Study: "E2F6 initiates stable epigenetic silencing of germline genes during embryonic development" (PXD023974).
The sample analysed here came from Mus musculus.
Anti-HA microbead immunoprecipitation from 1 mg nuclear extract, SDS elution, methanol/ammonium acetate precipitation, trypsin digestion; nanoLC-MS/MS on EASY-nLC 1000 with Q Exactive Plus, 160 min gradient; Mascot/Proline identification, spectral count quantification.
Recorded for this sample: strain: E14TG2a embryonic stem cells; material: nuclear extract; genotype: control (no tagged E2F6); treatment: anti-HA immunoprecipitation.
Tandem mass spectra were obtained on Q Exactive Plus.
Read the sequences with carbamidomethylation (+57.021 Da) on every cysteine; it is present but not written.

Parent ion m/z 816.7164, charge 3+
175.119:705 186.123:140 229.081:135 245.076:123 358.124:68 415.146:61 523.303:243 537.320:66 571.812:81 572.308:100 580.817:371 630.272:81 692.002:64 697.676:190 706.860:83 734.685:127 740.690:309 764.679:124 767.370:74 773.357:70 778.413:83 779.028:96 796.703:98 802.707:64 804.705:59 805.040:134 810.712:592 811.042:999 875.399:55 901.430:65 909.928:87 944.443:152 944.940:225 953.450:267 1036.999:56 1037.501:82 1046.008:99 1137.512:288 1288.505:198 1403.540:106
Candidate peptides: unknown
Neutral mass: 2447.127 Da